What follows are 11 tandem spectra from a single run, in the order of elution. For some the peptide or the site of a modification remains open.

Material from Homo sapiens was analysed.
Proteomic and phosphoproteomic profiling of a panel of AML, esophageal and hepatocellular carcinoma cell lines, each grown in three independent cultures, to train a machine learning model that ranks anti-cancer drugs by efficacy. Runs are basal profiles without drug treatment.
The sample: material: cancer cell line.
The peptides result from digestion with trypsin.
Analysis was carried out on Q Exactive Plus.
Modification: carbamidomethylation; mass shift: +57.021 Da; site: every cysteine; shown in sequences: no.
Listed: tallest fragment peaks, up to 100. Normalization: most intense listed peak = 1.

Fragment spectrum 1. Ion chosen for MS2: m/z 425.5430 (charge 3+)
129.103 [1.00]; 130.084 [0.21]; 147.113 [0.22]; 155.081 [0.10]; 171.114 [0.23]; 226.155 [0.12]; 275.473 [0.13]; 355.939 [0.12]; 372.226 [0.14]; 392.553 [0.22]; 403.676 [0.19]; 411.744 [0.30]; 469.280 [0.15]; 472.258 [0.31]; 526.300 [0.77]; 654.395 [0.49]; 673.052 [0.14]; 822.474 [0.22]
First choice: PTSS[+79.9663]PAKGPPQK (60%) or PT[+79.9663]SSPAKGPPQK (25%) or PTS[+79.9663]SPAKGPPQK (10%)
Too few site-determining ions to place the modification firmly.
Peak labels (first sequence):
m/z 129.103: y1-H2O
m/z 130.084: y1-NH3
m/z 147.113: y1
m/z 155.081: int GP
m/z 171.114: a2
m/z 372.226: y3
m/z 403.676: b8^2
m/z 411.744: y8^2
m/z 469.280: y4
m/z 526.300: y5
m/z 654.395: y6
m/z 822.474: y8

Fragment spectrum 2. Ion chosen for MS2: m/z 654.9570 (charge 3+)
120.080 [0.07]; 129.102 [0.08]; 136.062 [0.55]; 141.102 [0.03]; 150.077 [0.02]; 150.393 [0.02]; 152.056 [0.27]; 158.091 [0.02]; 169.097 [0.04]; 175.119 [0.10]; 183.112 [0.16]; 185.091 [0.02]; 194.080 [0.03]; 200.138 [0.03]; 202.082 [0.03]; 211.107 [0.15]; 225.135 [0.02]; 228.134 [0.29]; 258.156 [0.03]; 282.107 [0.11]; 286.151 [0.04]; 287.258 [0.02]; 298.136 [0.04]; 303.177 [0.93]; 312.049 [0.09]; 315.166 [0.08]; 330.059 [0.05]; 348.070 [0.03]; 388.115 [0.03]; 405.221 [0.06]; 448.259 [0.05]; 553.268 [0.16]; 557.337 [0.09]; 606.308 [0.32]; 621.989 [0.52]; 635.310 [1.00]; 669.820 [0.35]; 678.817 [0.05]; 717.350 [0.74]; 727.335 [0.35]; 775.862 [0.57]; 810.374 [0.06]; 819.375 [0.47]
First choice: LNSPDS[+79.9663]PPRSDPTTDQR (95%)
Modifications: phosphorylation on S6; Bonds covered: 6 of 16
Peak labels:
m/z 158.091: y1-NH3
m/z 175.119: y1
m/z 185.091: int SP
m/z 200.138: a2
m/z 202.082: int NS
m/z 211.107: b2-NH3
m/z 228.134: b2
m/z 286.151: y2-NH3
m/z 298.136: b3-NH3
m/z 303.177: y2
m/z 315.166: b3
m/z 553.268: int PPRSD
m/z 635.310: y11^2
m/z 669.820: y12-H3PO4^2
m/z 717.350: y6
m/z 727.335: y13-H3PO4^2
m/z 775.862: y14-H3PO4^2
m/z 819.375: y15-H3PO4^2

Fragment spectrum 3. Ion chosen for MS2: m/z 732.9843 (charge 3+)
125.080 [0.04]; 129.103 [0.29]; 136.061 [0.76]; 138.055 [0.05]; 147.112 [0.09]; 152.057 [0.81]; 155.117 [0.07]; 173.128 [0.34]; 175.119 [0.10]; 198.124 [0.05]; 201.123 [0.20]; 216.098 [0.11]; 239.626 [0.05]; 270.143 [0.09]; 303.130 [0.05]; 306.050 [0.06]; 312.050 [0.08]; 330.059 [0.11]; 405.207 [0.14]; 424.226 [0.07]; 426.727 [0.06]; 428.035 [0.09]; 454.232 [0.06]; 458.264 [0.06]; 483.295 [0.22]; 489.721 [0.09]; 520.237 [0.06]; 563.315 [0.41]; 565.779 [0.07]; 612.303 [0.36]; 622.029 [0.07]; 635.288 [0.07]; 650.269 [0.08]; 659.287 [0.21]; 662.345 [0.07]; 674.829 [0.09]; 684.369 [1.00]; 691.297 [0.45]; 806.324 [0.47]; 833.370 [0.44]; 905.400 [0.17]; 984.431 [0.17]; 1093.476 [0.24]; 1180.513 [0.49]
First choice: LSSQSS[+79.9663]PIHSSTVDGNDTER (60%) or LSSQS[+79.9663]SPIHSSTVDGNDTER (20%) or LSS[+79.9663]QSSPIHSSTVDGNDTER (15%)
Too few site-determining ions to place the modification firmly.
Peak labels (first sequence):
m/z 173.128: a2
m/z 175.119: y1
m/z 201.123: b2
m/z 270.143: b3-H2O
m/z 303.130: int SSQ
m/z 405.207: y3
m/z 520.237: y4
m/z 650.269: y12-H2O^2
m/z 659.287: y12^2
m/z 691.297: y6
m/z 806.324: y7
m/z 905.400: y8
m/z 1093.476: y10
m/z 1180.513: y11

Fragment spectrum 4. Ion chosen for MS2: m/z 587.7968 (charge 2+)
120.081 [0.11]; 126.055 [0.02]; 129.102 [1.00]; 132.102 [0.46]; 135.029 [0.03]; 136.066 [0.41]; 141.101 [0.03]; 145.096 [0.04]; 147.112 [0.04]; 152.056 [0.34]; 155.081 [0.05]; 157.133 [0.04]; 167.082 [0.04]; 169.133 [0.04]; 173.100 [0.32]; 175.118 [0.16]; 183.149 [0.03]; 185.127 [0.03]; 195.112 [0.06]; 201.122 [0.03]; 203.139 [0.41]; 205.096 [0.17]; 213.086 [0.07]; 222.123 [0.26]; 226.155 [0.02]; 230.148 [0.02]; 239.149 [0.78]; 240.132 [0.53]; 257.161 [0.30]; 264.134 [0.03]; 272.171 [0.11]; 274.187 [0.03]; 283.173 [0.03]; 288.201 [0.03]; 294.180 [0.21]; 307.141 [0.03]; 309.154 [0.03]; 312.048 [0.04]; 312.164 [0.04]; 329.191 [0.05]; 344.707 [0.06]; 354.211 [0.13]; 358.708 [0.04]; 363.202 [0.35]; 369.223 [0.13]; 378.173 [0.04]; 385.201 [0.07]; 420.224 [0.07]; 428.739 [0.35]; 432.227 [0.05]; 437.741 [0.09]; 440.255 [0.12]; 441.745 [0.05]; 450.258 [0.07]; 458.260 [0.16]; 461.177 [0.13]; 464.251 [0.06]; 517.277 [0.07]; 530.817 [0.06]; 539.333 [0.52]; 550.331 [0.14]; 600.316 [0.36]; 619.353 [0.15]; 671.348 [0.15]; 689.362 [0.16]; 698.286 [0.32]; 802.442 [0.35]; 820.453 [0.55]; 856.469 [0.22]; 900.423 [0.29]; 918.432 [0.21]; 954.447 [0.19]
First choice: KQPPVS[+79.9663]PGTAL (99%)
Modifications: phosphorylation on S6; Bonds covered: 6 of 10
Peak labels:
m/z 132.102: y1
m/z 185.127: y2-H2O
m/z 203.139: y2
m/z 239.149: b2-H2O
m/z 240.132: b2-NH3
m/z 257.161: b2
m/z 294.180: int PPV
m/z 354.211: b3
m/z 358.708: b7-H3PO4^2
m/z 437.741: b9-H3PO4^2
m/z 458.260: y5
m/z 461.177: int PPVS[+79.9663]
m/z 550.331: b5
m/z 619.353: b6-H3PO4
m/z 820.453: y9-H3PO4
m/z 900.423: y9-H2O
m/z 918.432: y9
m/z 954.447: b9-H2O

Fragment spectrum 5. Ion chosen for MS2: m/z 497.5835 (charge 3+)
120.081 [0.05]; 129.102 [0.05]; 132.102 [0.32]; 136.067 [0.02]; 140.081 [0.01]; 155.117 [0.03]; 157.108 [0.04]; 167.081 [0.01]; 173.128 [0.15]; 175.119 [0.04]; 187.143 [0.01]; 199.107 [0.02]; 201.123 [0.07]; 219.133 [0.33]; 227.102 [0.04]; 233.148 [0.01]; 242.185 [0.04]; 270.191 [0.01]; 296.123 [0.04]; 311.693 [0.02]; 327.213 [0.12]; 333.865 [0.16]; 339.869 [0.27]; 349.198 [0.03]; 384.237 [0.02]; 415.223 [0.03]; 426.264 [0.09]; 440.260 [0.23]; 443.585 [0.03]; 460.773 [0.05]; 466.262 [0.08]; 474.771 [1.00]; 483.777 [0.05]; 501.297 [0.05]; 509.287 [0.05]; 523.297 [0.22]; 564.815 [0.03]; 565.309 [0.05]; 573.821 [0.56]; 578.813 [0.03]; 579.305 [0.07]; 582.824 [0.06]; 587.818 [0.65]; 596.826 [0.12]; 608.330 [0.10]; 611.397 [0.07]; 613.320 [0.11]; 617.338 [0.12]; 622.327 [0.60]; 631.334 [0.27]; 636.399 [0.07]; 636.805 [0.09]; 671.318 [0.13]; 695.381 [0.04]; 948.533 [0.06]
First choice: RLGGLRPES[+79.9663]PESL (99%)
Modifications: phosphorylation on S9; Bonds covered: 6 of 12
Peak labels:
m/z 132.102: y1
m/z 199.107: int PE-CO
m/z 201.123: y2-H2O
m/z 219.133: y2
m/z 227.102: int PE
m/z 270.191: b2
m/z 327.213: b3
m/z 384.237: b4
m/z 440.260: b8^2
m/z 474.771: b9-H3PO4^2
m/z 523.297: b10-H3PO4^2
m/z 587.818: b11-H3PO4^2
m/z 631.334: b12-H3PO4^2
m/z 636.805: b11^2
m/z 671.318: b12-H2O^2
m/z 948.533: b9-H3PO4

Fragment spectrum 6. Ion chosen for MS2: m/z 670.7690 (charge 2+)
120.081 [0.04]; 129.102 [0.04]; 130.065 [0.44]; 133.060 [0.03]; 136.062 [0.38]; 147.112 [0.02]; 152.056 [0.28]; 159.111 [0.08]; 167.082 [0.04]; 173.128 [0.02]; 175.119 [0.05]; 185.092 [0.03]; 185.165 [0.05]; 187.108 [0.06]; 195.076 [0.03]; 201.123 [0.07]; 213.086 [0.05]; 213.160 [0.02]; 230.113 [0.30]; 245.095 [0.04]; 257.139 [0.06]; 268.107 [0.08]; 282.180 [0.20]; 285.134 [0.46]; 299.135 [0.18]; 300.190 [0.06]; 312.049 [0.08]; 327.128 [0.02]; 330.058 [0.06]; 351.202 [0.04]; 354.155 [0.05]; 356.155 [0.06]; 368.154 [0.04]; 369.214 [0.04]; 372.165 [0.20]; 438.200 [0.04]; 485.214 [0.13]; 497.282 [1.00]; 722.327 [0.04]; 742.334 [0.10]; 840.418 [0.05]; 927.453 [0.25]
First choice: FHSPSTTWS[+79.9663]PN (55%)
Peak labels:
m/z 120.081: imm(F)
m/z 133.060: y1
m/z 213.086: y2-NH3
m/z 230.113: y2
m/z 257.139: a2
m/z 285.134: b2
m/z 299.135: y3-H3PO4
m/z 354.155: b3-H2O
m/z 372.165: b3
m/z 485.214: y4-H3PO4

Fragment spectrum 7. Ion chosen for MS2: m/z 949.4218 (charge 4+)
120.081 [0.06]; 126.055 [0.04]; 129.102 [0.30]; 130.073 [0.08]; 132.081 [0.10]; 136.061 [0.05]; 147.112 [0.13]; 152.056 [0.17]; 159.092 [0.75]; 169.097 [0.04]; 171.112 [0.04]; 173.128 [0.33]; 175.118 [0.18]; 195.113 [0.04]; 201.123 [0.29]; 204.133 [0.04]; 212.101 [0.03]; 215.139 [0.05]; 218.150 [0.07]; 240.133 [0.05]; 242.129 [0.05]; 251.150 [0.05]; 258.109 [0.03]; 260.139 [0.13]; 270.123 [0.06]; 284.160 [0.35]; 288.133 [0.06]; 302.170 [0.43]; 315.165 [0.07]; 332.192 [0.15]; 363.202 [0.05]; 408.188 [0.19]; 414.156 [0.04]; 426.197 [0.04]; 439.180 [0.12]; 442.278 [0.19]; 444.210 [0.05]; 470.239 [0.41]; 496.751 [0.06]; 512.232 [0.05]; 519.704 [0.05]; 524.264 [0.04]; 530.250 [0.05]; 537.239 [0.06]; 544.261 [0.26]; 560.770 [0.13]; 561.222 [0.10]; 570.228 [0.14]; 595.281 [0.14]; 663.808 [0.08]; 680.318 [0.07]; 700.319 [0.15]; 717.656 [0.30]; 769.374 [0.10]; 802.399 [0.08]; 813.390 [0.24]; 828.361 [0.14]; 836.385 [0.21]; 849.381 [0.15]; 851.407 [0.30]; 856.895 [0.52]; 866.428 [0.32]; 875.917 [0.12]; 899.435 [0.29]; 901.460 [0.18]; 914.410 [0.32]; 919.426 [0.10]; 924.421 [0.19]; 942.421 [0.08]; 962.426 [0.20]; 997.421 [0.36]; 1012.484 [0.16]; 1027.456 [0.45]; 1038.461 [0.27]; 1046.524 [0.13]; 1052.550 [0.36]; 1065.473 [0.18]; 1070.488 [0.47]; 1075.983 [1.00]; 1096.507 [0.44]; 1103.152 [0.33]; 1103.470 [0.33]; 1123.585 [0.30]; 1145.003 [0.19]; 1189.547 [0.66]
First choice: SLTWPPSGS[+79.9663]PSHAGTTPPEN[+0.9840]GLSEHPCETEQINAK (90%)
Modifications: phosphorylation on S9 and deamidation on N20; Bonds covered: 12 of 34
Peak labels:
m/z 129.102: y1-H2O
m/z 147.112: y1
m/z 159.092: imm(W)
m/z 171.112: int GL
m/z 173.128: a2
m/z 195.113: int PP
m/z 201.123: b2
m/z 215.139: int LT
m/z 218.150: y2
m/z 258.109: int EQ
m/z 260.139: int TW-CO
m/z 270.123: int TW-H2O
m/z 284.160: b3-H2O
m/z 288.133: int TW
m/z 302.170: b3
m/z 315.165: y3-NH3
m/z 332.192: y3
m/z 439.180: int PPEN[+0.9840]
m/z 470.239: b4-H2O
m/z 512.232: int PEN[+0.9840]GL
m/z 595.281: y10^2
m/z 663.808: y11^2
m/z 717.656: y19^3
m/z 856.895: y15^2
m/z 914.410: y16^2
m/z 1027.456: y18^2
m/z 1075.983: y19^2
m/z 1103.152: y31^3
m/z 1189.547: y10

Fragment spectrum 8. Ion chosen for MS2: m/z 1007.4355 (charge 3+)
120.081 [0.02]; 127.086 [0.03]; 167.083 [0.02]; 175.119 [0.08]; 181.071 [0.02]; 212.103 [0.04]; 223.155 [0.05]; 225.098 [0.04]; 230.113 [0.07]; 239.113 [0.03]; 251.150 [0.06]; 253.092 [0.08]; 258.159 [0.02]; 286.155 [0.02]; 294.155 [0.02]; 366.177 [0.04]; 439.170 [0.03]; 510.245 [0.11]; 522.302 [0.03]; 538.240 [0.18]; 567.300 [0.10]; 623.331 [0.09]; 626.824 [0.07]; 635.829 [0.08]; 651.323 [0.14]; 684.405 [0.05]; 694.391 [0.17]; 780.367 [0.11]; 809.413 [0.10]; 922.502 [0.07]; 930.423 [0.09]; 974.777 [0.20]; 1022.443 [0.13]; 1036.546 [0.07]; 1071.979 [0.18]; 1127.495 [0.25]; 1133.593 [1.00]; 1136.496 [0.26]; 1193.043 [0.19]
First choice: VWDHIEVS[+79.9663]DDEDETHPNIDTASLFR (98%)
Modifications: phosphorylation on S8; Bonds covered: 13 of 24
Peak labels:
m/z 120.081: imm(F)
m/z 175.119: y1
m/z 212.103: int PN
m/z 223.155: int HI-CO
m/z 225.098: int DH-CO
m/z 239.113: int TH
m/z 251.150: int HI
m/z 253.092: int DH
m/z 258.159: a2
m/z 286.155: b2
m/z 366.177: int DHI
m/z 439.170: int WDH
m/z 510.245: a4
m/z 522.302: y4
m/z 538.240: b4
m/z 567.300: y10^2
m/z 623.331: a5
m/z 626.824: y11-H2O^2
m/z 635.829: y11^2
m/z 651.323: b5
m/z 694.391: y6
m/z 780.367: b6
m/z 809.413: y7
m/z 922.502: y8
m/z 930.423: y16^2
m/z 974.777: precursor-H3PO4^3
m/z 1022.443: y18-H3PO4^2
m/z 1036.546: y9
m/z 1071.979: y19-H3PO4^2
m/z 1133.593: y10
m/z 1136.496: y20-H3PO4^2
m/z 1193.043: y21-H3PO4^2

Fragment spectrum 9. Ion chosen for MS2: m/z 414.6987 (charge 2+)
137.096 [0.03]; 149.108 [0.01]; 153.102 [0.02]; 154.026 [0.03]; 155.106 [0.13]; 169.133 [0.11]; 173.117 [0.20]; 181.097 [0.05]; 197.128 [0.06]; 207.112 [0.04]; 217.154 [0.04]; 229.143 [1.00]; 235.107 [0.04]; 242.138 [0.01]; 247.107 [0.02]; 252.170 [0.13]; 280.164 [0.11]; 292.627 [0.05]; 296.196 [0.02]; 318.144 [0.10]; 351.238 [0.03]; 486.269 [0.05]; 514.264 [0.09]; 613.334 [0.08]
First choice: AYT[+79.9663]PVVV (99%)
Modifications: phosphorylation on T3; Bonds covered: 2 of 6
Peak labels:
m/z 207.112: a2
m/z 217.154: y2
m/z 235.107: b2
m/z 318.144: b3-H3PO4
m/z 514.264: b5-H3PO4
m/z 613.334: b6-H3PO4

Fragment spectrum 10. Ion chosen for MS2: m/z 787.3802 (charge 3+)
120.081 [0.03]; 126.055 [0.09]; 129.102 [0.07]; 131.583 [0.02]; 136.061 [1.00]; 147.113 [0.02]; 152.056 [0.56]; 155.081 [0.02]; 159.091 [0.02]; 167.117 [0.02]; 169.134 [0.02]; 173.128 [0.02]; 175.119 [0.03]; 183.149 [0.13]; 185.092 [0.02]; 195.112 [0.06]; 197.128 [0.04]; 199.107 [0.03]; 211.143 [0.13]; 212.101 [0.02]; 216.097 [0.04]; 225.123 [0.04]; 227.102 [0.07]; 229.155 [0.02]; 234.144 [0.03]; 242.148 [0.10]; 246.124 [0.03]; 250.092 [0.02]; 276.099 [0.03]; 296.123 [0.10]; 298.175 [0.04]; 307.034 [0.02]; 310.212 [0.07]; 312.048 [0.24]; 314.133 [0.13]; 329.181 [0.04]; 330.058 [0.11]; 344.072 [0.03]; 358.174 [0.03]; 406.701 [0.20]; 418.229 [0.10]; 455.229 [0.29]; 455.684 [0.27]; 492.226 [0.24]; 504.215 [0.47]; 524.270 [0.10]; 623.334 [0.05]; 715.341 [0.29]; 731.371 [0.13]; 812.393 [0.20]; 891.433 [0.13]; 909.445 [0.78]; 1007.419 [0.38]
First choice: LQSMGLTPESPIVPPPMS[+79.9663]PSSK (90%)
Modifications: phosphorylation on S18; Bonds covered: 8 of 21
Peak labels:
m/z 129.102: y1-H2O
m/z 147.113: y1
m/z 167.117: int PP-CO
m/z 169.134: int VP-CO
m/z 183.149: int PI-CO
m/z 185.092: int SP
m/z 195.112: int PP
m/z 197.128: int VP
m/z 199.107: int TP
m/z 211.143: int PI
m/z 216.097: int QS
m/z 225.123: b2-NH3
m/z 227.102: int PE
m/z 234.144: y2
m/z 242.148: b2
m/z 276.099: int SMG
m/z 296.123: int PES-H2O
m/z 298.175: int SPI
m/z 310.212: int PIV
m/z 314.133: int PES
m/z 329.181: b3
m/z 358.174: y7-H3PO4^2
m/z 406.701: y8-H3PO4^2
m/z 418.229: y4
m/z 455.229: y9-H3PO4^2
m/z 455.684: y8^2
m/z 504.215: y9^2
m/z 524.270: int PESPI
m/z 623.334: int PESPIV
m/z 715.341: y7-H3PO4
m/z 731.371: b7
m/z 812.393: y8-H3PO4
m/z 909.445: y9-H3PO4
m/z 1007.419: y9

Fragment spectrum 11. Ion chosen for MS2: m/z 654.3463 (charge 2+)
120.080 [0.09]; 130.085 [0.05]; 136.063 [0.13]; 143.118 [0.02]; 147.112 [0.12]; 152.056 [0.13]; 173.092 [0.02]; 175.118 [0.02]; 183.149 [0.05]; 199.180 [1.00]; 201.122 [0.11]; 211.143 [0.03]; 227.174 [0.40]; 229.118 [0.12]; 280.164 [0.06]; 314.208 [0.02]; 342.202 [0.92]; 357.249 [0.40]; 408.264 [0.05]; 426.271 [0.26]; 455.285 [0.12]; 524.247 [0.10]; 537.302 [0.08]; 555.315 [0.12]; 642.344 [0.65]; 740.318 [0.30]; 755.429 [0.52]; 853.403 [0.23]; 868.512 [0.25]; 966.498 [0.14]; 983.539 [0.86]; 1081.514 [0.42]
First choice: ILDLISES[+79.9663]PIK (99%)
Modifications: phosphorylation on S8; Bonds covered: 7 of 10
Peak labels:
m/z 130.085: y1-NH3
m/z 147.112: y1
m/z 183.149: int PI-CO
m/z 199.180: a2
m/z 201.122: int IS
m/z 211.143: int PI
m/z 227.174: b2
m/z 229.118: int LD
m/z 314.208: a3
m/z 342.202: b3
m/z 357.249: y3
m/z 426.271: y4-H3PO4
m/z 455.285: b4
m/z 524.247: y4
m/z 555.315: y5-H3PO4
m/z 642.344: y6-H3PO4
m/z 740.318: y6
m/z 755.429: y7-H3PO4
m/z 853.403: y7
m/z 868.512: y8-H3PO4
m/z 983.539: y9-H3PO4
m/z 1081.514: y9